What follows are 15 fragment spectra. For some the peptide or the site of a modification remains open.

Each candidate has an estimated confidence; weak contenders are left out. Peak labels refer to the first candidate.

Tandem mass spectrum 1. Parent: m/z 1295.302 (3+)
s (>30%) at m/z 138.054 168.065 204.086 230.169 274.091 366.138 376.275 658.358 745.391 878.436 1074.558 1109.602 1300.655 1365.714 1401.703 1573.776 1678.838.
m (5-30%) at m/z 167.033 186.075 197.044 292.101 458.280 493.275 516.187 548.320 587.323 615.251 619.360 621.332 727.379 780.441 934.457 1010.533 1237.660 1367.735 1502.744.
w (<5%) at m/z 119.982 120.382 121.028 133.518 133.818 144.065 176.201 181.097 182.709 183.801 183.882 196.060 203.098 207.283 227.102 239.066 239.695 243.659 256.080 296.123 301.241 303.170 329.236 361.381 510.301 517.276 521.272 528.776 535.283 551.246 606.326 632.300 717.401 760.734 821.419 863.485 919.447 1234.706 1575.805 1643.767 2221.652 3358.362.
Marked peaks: 1300.66 = y(11) | 1074.56 = y(9) | 745.39 = b(5) | 376.28 = y(1) | 1365.71 = b(11) | 658.36 = b(4) | 1573.78 = y(14) | 1678.84 = b(14) | 230.17 = tag ion | 878.44 = y(7) | 1109.60 = b(9) | 1401.70 = y(12) | 1010.53 = b(8) | 619.36 = y(4) | 1237.66 = b(10) | 587.32 = b(3) | 1502.74 = y(13) | 621.33 = internal PPAVQQ | 458.28 = b(2) | 727.38 = b(5)-H2O | 493.28 = internal PPAVQ | 548.32 = y(3) | 329.24 = b(1) | 821.42 = y(6) | 227.10 = internal PE | 528.78 = y(9)-H2O²⁺ | 301.24 = a(1)
Ranking:
1. [TMT6plex]-VEEASPPAVQQPTDPAS[Phospho]PTVATTPEPVGSDAGDK[TMT6plex] | good
2. [TMT6plex]-VEEASPPAVQQPTDPASPT[Phospho]VATTPEPVGSDAGDK[TMT6plex] | speculative
The doubt is over which residue is modified.
Modifications: a TMT 6/10/11-plex tag on the N-terminus, phosphorylation on S17 and a TMT 6/10/11-plex tag on K34; Elemental formula: C158[13C]8H266N39[15N]2O63P; Share of listed intensity explained: 64%; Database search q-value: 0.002; Source protein: DNA (cytosine-5)-methyltransferase 3A (DNMT3A, Q9Y6K1); Location: 239-272; Species: Homo sapiens; Neutral mass: 3882.884 Da; Residues whose order the peaks leave open: P6-A8, P12-D14, P15-V20, P24-E25, P26-V27, S29-D30, G32-D33

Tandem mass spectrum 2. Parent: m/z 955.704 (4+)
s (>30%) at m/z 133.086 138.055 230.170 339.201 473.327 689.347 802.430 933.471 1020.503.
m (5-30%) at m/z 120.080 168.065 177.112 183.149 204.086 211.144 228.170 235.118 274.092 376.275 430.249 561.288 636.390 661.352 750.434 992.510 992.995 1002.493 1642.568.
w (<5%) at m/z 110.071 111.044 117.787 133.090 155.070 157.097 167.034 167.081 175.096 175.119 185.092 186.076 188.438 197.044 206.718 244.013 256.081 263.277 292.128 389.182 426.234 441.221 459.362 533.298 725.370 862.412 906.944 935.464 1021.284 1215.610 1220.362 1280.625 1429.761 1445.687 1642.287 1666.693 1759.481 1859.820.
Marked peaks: 689.35 = b(4) | 802.43 = b(5) | 473.33 = y(2) | 1020.50 = b(7) | 230.17 = tag ion | 933.47 = b(6) | 339.20 = internal PLQ | 561.29 = b(3) | 430.25 = b(2) | 235.12 = internal PH | 1002.49 = b(7)-H2O | 376.28 = y(1) | 183.15 = internal PL-CO | 661.35 = a(4) | 211.14 = internal PL | 750.43 = y(4) | 636.39 = y(3) | 120.08 = imm F | 992.51 = a(7) | 533.30 = a(3) | 292.13 = internal FGS | 426.23 = internal SPLQ | 389.18 = internal PFGS | 167.08 = internal SP-H2O | 185.09 = internal SP | 157.10 = internal SP-CO | 110.07 = imm H
Ranking:
1. [TMT6plex]-AEMQLMSPLQISDPFGSFPHS[Phospho]PTM[Oxidation]DNYPK[TMT6plex] | tentative
2. [TMT6plex]-AEMQLMSPLQIS[Phospho]DPFGSFPHSPTM[Oxidation]DNYPK[TMT6plex] | speculative
3. [TMT6plex]-AEMQLMSPLQISDPFGS[Phospho]FPHSPTM[Oxidation]DNYPK[TMT6plex] | speculative
4. [TMT6plex]-AEMQLMSPLQISDPFGSFPHSPT[Phospho]M[Oxidation]DNYPK[TMT6plex] | speculative
The doubt is over which residue is modified.
Source protein: Early growth response protein 1 (EGR1, P18146); Location: 6-34; Species: Homo sapiens; Neutral mass: 3818.787 Da

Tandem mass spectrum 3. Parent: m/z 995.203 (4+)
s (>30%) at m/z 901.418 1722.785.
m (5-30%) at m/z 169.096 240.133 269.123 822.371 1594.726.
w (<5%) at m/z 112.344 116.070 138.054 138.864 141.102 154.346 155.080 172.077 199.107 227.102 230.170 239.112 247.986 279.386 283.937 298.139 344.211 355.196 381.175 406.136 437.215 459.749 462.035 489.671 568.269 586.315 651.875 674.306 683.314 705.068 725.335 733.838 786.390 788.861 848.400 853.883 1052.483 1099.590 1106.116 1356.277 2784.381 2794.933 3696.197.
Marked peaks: 901.42 = b(7) | 1722.79 = b(14) | 1594.73 = b(13) | 240.13 = y(3)-H2O | 169.10 = y(2)-H2O | 269.12 = internal PGN | 788.86 = b(13)-H2O²⁺ | 227.10 = internal PE | 568.27 = b(9)²⁺ | 674.31 = b(11)-H2O²⁺ | 683.31 = b(11)²⁺ | 230.17 = tag ion | 586.32 = b(4) | 116.07 = y(1) | 733.84 = b(12)²⁺ | 344.21 = b(1) | 298.14 = internal PEA | 355.20 = y(4) | 199.11 = internal TP | 437.22 = internal PGNPA | 786.39 = b(6) | 239.11 = internal HT | 155.08 = internal PG
Ranking:
1. [TMT6plex]-NAGNAEDPHTETQQPEATAAATSNPSSMTDTPGNPAAP | good
Modifications: a TMT 6/10/11-plex tag on the N-terminus; Elemental formula: C159[13C]4H254N47[15N]O66S; Share of listed intensity explained: 77%; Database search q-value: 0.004; Source protein: BAG family molecular chaperone regulator 3 (BAG3, O95817); Location: 538-575; Species: Homo sapiens; Neutral mass: 3976.783 Da; Residues whose order the peaks leave open: A2-N4, A5-E6, P8-H9, T10-E11, P15-N34, P35-A37

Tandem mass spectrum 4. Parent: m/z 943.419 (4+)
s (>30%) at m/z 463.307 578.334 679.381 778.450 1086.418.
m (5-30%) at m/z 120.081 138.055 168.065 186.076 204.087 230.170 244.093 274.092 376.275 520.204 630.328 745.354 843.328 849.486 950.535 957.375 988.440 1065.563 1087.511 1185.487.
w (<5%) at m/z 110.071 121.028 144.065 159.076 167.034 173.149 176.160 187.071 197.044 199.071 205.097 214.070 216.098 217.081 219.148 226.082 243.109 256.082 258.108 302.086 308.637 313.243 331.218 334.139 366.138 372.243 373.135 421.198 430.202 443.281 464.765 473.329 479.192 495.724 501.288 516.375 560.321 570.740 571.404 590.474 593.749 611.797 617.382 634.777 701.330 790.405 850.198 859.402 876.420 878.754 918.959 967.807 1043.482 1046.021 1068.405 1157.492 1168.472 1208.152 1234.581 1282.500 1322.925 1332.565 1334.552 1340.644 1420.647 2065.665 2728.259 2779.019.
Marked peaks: 679.38 = y(4) | 463.31 = y(2) | 1086.42 = b(7) | 778.45 = y(5) | 578.33 = y(3) | 376.28 = y(1) | 1185.49 = b(8) | 988.44 = b(7)-H3PO4 | 230.17 = tag ion | 849.49 = y(6) | 957.38 = b(6) | 120.08 = imm F | 1087.51 = b(8)-H3PO4 | 843.33 = b(5) | 630.33 = b(4)-H3PO4 | 244.09 = internal NE | 745.35 = b(5)-H3PO4 | 950.54 = y(7) | 1065.56 = y(8) | 187.07 = internal GE | 334.14 = internal FGE | 1332.57 = b(9) | 258.11 = internal GEA | 859.40 = b(6)-H3PO4 | 226.08 = internal NE-H2O | 1157.49 = a(8) | 1420.65 = b(11)-H3PO4 | 501.29 = b(3)-H3PO4 | 1068.41 = b(7)-H2O | 373.14 = internal GEAD | 216.10 = internal SQ | 331.22 = b(1) | 199.07 = internal DT-H2O | 1234.58 = b(9)-H3PO4 | 205.10 = internal FG | 159.08 = internal GT | 560.32 = y(3)-H2O | 243.11 = internal NQ | 217.08 = internal DT
Ranking:
1. [TMT6plex]-TTS[Phospho]EDNEVFGEADANQNNGTSSQDTAVTDSK[TMT6plex] | tentative
2. [TMT6plex]-TT[Phospho]SEDNEVFGEADANQNNGTSSQDTAVTDSK[TMT6plex] | tentative
The doubt is over which residue is modified.
Source protein: Myelin basic protein (MBP, P02686); Location: 38-68; Species: Homo sapiens; Neutral mass: 3769.647 Da

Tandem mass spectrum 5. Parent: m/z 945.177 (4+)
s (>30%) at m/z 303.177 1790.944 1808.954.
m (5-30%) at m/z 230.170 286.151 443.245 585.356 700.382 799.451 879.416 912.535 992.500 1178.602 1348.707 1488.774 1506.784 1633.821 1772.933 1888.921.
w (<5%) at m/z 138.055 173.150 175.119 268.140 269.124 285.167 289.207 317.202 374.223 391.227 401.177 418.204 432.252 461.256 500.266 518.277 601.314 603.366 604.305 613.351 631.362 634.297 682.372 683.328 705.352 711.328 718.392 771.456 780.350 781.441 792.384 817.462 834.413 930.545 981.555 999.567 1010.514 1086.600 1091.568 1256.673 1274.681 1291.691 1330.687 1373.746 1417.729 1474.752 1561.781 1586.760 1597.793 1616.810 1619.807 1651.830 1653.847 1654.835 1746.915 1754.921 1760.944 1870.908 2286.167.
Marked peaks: 230.17 = tag ion | 175.12 = y(1) | 317.20 = b(1) | 601.31 = b(4)-H3PO4 | 289.21 = a(1) | 834.41 = y(7) | 634.30 = y(5) | 2286.17 = y(20)
Ranking:
1. [TMT6plex]-SSS[Phospho]QPSSC[Carbamidomethyl]C[Carbamidomethyl]SDPSK[TMT6plex]PGGNVEGATQSLAEQMR | speculative
2. [TMT6plex]-SSSQPS[Phospho]SC[Carbamidomethyl]C[Carbamidomethyl]SDPSK[TMT6plex]PGGNVEGATQSLAEQMR | speculative
3. [TMT6plex]-SSSQPSS[Phospho]C[Carbamidomethyl]C[Carbamidomethyl]SDPSK[TMT6plex]PGGNVEGATQSLAEQMR | speculative
4. [TMT6plex]-SS[Phospho]SQPSSC[Carbamidomethyl]C[Carbamidomethyl]SDPSK[TMT6plex]PGGNVEGATQSLAEQMR | speculative
The doubt is over which residue is modified.
Neutral mass: 3776.679 Da

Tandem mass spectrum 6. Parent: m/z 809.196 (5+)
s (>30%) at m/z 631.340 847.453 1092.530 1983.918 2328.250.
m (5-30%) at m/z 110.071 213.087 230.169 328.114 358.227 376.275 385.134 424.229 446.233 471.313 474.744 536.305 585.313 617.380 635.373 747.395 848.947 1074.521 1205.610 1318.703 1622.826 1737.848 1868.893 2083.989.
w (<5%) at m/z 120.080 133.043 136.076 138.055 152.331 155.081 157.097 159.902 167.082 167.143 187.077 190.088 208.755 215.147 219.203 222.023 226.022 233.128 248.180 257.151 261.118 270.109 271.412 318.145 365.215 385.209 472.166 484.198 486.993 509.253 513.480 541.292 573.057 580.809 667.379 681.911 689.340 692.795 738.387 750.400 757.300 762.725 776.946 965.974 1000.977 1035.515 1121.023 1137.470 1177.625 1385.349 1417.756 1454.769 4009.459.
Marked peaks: 1092.53 = b(8) | 1983.92 = y(12) | 631.34 = b(3) | 847.45 = y(5) | 230.17 = tag ion | 376.28 = y(1) | 1737.85 = y(10) | 471.31 = b(2) | 385.13 = internal GPDD | 424.23 = y(5)²⁺ | 1205.61 = b(9) | 635.37 = y(3) | 536.31 = y(2) | 1074.52 = b(8)-H2O | 1868.89 = y(11) | 328.11 = internal PDD | 1622.83 = y(9) | 1318.70 = b(10) | 747.40 = y(8)²⁺ | 358.23 = b(1) | 213.09 = internal PD | 1417.76 = b(11) | 155.08 = internal GP | 318.15 = internal PYG | 1177.63 = a(9) | 750.40 = y(4) | 667.38 = y(7)²⁺ | 1121.02 = y(15)²⁺ | 1035.52 = b(7) | 738.39 = y(8)-H2O²⁺ | 270.11 = internal GPD | 133.04 = imm C(cam) | 136.08 = imm Y | 157.10 = internal VG
Ranking:
1. [TMT6plex]-QIC[Carbamidomethyl]PYGSGIIVGPDDSAVDMDEC[Carbamidomethyl]K[TMT6plex]EPDVC[Carbamidomethyl]K[TMT6plex] | firm
Modifications: a TMT 6/10/11-plex tag on the N-terminus, carbamidomethylation on C3, carbamidomethylation on C23, a TMT 6/10/11-plex tag on K24, carbamidomethylation on C29 and a TMT 6/10/11-plex tag on K30; Elemental formula: C163[13C]12H280N39[15N]3O58S4; Share of listed intensity explained: 66%; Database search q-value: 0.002; Source protein: Fibrillin-1 (FBN1, P35555); Location: 2109-2138; Species: Homo sapiens; Neutral mass: 4040.944 Da; Residues whose order the peaks leave open: P4-S7, G12-D15, S16-V18, K24-E25

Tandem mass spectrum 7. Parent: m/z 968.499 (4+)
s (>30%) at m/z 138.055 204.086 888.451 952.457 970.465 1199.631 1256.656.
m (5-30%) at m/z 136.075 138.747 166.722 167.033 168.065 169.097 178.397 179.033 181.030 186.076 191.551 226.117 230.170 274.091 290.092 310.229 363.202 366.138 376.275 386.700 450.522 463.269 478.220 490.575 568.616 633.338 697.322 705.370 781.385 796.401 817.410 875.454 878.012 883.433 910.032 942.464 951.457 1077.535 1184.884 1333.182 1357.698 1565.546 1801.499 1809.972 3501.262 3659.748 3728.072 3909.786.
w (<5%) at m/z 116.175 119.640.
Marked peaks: 1256.66 = y(12) | 970.47 = b(8) | 1199.63 = y(11) | 888.45 = y(8) | 952.46 = b(8)-H2O | 942.46 = a(8) | 633.34 = b(5) | 136.08 = imm Y | 883.43 = b(7) | 363.20 = internal PPPA | 1357.70 = y(13) | 796.40 = b(6) | 817.41 = y(7) | 230.17 = tag ion
Ranking:
1. [TMT6plex]-TSAGSYSSPPPAPYSAPQAPALSVTGPITANSEQIAR | good
Modifications: a TMT 6/10/11-plex tag on the N-terminus; Elemental formula: C167[13C]4H269N44[15N]O57; Share of listed intensity explained: 40%; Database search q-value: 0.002; Source protein: TOM1-like protein 2 (TOM1L2, Q6ZVM7); Location: 187-223; Species: Homo sapiens; Neutral mass: 3869.967 Da; Residues whose order the peaks leave open: T1-S5, P9-V24, P27-T29, N31-R37

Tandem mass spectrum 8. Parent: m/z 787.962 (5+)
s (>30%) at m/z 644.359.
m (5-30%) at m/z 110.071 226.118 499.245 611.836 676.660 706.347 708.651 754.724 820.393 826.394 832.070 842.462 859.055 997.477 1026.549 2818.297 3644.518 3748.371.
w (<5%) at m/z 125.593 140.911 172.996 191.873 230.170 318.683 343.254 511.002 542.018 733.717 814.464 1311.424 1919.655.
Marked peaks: 644.36 = b(3) | 842.46 = b(5) | 110.07 = imm H | 997.48 = y(11) | 706.35 = y(8) | 708.65 = y(22)³⁺ | 1026.55 = b(7) | 499.25 = y(11)²⁺ | 226.12 = internal PAG | 814.46 = a(5) | 343.25 = b(1) | 230.17 = tag ion
Ranking:
1. [TMT6plex]-IWDPTPSHT[Phospho]PAGAATPGRGDTPGHAT[Phospho]PGHGGATSSAR | speculative
2. [TMT6plex]-IWDPTPSHTPAGAAT[Phospho]PGRGDTPGHAT[Phospho]PGHGGATSSAR | speculative
3. [TMT6plex]-IWDPTPSHTPAGAATPGRGDT[Phospho]PGHAT[Phospho]PGHGGATSSAR | speculative
4. [TMT6plex]-IWDPTPSHT[Phospho]PAGAATPGRGDT[Phospho]PGHATPGHGGATSSAR | speculative
The doubt is over which residue is modified.
Neutral mass: 3934.774 Da

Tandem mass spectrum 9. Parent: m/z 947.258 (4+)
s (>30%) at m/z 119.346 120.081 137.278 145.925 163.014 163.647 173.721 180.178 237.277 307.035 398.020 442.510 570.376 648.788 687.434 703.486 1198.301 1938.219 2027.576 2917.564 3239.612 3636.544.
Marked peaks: 703.49 = y(4) | 570.38 = b(3) | 120.08 = imm F
Ranking:
1. [TMT6plex]-LVQTYSVFPNQDEMSDVVVQPYNSLLTLK[TMT6plex] | tentative
Neutral mass: 3785.003 Da

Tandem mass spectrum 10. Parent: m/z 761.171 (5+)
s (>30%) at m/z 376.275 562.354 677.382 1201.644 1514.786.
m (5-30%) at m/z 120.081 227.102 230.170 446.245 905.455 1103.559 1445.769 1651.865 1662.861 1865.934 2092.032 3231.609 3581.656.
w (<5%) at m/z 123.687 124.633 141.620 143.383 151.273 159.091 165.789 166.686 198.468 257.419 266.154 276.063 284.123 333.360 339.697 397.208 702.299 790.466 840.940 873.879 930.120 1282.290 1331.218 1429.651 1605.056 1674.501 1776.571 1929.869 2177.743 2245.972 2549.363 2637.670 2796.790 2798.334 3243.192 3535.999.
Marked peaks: 1201.64 = b(7) | 677.38 = y(3) | 562.35 = y(2) | 1514.79 = b(10)-H2O | 376.28 = y(1) | 1865.93 = b(13) | 2092.03 = b(15) | 230.17 = tag ion | 1445.77 = b(9) | 120.08 = imm F | 227.10 = internal EP | 446.25 = b(2) | 159.09 = imm W | 284.12 = internal ADP | 790.47 = y(4) | 397.21 = internal GPEI | 276.06 = internal DC[Carbamidomethyl]
Ranking:
1. [TMT6plex]-SEPDK[TMT6plex]ADPFSFEGPEIVDC[Carbamidomethyl]DGC[Carbamidomethyl]TIDWK[TMT6plex] | good
Modifications: a TMT 6/10/11-plex tag on the N-terminus, a TMT 6/10/11-plex tag on K5, carbamidomethylation on C19, carbamidomethylation on C22 and a TMT 6/10/11-plex tag on K27; Elemental formula: C159[13C]12H256N35[15N]3O55S2; Share of listed intensity explained: 72%; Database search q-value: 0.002; Source protein: Nucleosome assembly protein 1-like 4 (NAP1L4, Q99733); Location: 229-255; Species: Homo sapiens; Neutral mass: 3800.819 Da; Residues whose order the peaks leave open: S1-E2, P3-D7, P8-F9, S10-G13, P14-E15, I16-T23

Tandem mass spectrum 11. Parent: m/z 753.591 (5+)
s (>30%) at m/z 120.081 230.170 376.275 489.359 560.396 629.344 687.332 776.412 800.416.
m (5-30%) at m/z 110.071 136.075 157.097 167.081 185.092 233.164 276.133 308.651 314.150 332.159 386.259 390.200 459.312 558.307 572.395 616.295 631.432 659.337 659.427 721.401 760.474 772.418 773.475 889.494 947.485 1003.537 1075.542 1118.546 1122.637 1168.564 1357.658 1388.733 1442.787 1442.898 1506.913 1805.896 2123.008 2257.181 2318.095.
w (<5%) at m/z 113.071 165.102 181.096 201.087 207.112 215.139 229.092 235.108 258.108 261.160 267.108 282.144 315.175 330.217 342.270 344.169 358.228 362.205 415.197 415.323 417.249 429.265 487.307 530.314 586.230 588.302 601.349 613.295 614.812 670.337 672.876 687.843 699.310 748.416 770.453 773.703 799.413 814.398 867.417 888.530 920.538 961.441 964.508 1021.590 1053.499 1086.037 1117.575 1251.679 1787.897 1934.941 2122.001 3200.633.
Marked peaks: 120.08 = imm F | 376.28 = y(1) | 776.41 = b(5) | 489.36 = y(2) | 230.17 = tag ion | 560.40 = y(3) | 629.34 = b(4) | 631.43 = y(4) | 558.31 = b(3) | 889.49 = b(6) | 1003.54 = b(7) | 2318.10 = b(18)-NH3 | 1357.66 = b(10)-NH3 | 760.47 = y(5) | 110.07 = imm H | 136.08 = imm Y | 358.23 = b(1) | 429.27 = b(2) | 601.35 = a(4) | 748.42 = a(5) | 1086.04 = b(17)-NH3²⁺ | 258.11 = internal EGA | 1117.58 = b(8) | 530.31 = a(3) | 888.53 = y(7)
Ranking:
1. [TMT6plex]-QAEAFLNNQEYVLAHTEM[Oxidation]PTTLEGAEAAIK[TMT6plex] | good
Modifications: a TMT 6/10/11-plex tag on the N-terminus, oxidation on M18 and a TMT 6/10/11-plex tag on K30; Elemental formula: C160[13C]8H265N39[15N]2O54S; Share of listed intensity explained: 42%; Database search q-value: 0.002; Source protein: Spectrin beta chain, non-erythrocytic 1 (SPTBN1, Q01082); Location: 1180-1209; Species: Homo sapiens; Neutral mass: 3762.919 Da; Residues whose order the peaks leave open: Q9-E23, G24-A25

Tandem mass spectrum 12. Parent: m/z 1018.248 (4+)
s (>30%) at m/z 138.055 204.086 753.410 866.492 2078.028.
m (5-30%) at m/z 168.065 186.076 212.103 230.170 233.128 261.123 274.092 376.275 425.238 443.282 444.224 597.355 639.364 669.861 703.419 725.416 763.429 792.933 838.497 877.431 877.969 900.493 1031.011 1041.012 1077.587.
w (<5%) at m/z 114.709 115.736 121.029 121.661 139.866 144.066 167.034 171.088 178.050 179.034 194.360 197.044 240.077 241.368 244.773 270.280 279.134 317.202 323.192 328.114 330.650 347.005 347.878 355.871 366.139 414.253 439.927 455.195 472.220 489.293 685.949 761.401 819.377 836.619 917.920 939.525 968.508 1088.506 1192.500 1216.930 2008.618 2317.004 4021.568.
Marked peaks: 866.49 = b(6) | 2078.03 = y(17)-H3PO4 | 753.41 = b(5) | 1077.59 = b(8) | 703.42 = y(4) | 838.50 = a(6) | 212.10 = internal PN | 639.36 = b(4) | 376.28 = y(1) | 233.13 = internal PY-CO | 261.12 = internal PY | 230.17 = tag ion | 877.43 = y(14)-H3PO4²⁺ | 900.49 = y(6)-H3PO4 | 725.42 = a(5) | 1088.51 = y(17)²⁺ | 414.25 = b(2) | 472.22 = internal PNPY | 317.20 = b(1)
Ranking:
1. [TMT6plex]-SPPQNIPNPYLEDTVPINVC[Carbamidomethyl]GGHSQQQS[Phospho]PTEK[TMT6plex] | good
Modifications: a TMT 6/10/11-plex tag on the N-terminus, carbamidomethylation on C20, phosphorylation on S28 and a TMT 6/10/11-plex tag on K32; Elemental formula: C167[13C]8H276N45[15N]2O60PS; Share of listed intensity explained: 50%; Source protein: Junctional cadherin 5-associated protein (JCAD, Q9P266); Location: 348-379; Species: Homo sapiens; Neutral mass: 4068.963 Da; Residues whose order the peaks leave open: P3-Q4, P7-N8, P9-V15, P16-S28, P29-E31

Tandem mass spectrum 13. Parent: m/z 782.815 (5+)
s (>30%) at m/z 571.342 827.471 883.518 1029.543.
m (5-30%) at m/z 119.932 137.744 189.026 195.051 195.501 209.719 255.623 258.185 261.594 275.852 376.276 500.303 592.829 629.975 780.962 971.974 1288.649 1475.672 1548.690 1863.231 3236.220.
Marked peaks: 571.34 = b(4) | 827.47 = y(8) | 1029.54 = y(10) | 883.52 = b(7) | 500.30 = b(3) | 1288.65 = y(13)
Ranking:
1. [TMT6plex]-AQAALQAVNSVQSGNLALAASAAAVDAGMAMAGQSPVLR | tentative
Neutral mass: 3909.039 Da

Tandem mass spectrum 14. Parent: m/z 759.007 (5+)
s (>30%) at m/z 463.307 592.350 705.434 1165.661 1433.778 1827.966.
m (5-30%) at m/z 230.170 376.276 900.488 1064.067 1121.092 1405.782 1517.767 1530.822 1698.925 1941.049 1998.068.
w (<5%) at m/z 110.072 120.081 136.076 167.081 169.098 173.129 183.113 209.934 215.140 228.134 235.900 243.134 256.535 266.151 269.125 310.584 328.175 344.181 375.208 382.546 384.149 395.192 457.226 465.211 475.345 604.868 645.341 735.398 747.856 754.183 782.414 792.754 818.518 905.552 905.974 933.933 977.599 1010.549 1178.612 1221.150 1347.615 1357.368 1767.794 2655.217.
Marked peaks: 1433.78 = b(9) | 1827.97 = b(13) | 1165.66 = b(6) | 592.35 = y(3) | 705.43 = y(4) | 463.31 = y(2) | 376.28 = y(1) | 230.17 = tag ion | 1941.05 = b(14) | 1698.93 = b(12) | 1998.07 = b(15) | 1530.82 = b(10) | 1405.78 = a(9) | 395.19 = internal PPAE | 905.55 = y(6) | 266.15 = internal PPA | 269.13 = internal PGN | 243.13 = internal EI | 645.34 = b(4) | 228.13 = internal NI | 905.97 = b(13)-NH3²⁺ | 818.52 = y(5) | 136.08 = imm Y | 215.14 = internal EI-CO | 169.10 = internal PA
Ranking:
1. [TMT6plex]-TGQEYK[TMT6plex]PGNPPAEIGQNISSNSSASILESK[TMT6plex] | good
Modifications: a TMT 6/10/11-plex tag on the N-terminus, a TMT 6/10/11-plex tag on K6 and a TMT 6/10/11-plex tag on K30; Elemental formula: C155[13C]12H271N40[15N]3O56; Share of listed intensity explained: 81%; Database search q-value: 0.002; Source protein: Bifunctional glutamate/proline--tRNA ligase (EPRS1, P07814); Location: 795-824; Species: Homo sapiens; Neutral mass: 3789.999 Da; Residues whose order the peaks leave open: T1-E4, Y5-K6, P7-N9, P11-A12, Q16-A24

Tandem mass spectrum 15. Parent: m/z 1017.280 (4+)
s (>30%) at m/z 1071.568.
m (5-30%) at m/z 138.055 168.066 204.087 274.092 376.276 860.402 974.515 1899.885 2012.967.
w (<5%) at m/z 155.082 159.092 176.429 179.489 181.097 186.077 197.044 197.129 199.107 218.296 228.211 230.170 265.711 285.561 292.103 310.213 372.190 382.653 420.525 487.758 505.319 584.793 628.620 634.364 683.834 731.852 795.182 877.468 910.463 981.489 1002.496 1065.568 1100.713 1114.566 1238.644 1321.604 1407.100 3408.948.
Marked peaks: 1071.57 = y(7) | 2012.97 = b(15)-H2O | 974.52 = y(6) | 860.40 = b(12)²⁺ | 1899.89 = b(14)-H2O | 376.28 = y(1) | 230.17 = tag ion | 310.21 = internal LPV | 634.36 = y(3) | 197.13 = internal PV | 731.85 = b(10)²⁺ | 199.11 = internal PT | 877.47 = y(5) | 487.76 = y(6)²⁺ | 584.79 = b(8)-H2O²⁺ | 159.09 = imm W | 505.32 = y(2) | 181.10 = internal PT-H2O | 155.08 = internal PG
Ranking:
1. [TMT6plex]-RGSLQAY[Phospho]TFEEQPTLPVLLPTSSGLPPGWEEK[TMT6plex] | tentative
2. [TMT6plex]-RGSLQAYT[Phospho]FEEQPTLPVLLPTSSGLPPGWEEK[TMT6plex] | tentative
3. [TMT6plex]-RGS[Phospho]LQAYTFEEQPTLPVLLPTSSGLPPGWEEK[TMT6plex] | speculative
The doubt is over which residue is modified.
Source protein: E3 ubiquitin-protein ligase NEDD4 (NEDD4, P46934); Location: 745-776; Species: Homo sapiens; Neutral mass: 4065.091 Da

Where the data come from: Sample organism: Homo sapiens. Proteolysis: trypsin. Source instrument: Q Exactive. Fragment m/z values are singly charged equivalents where a charge could be assigned, and as recorded otherwise.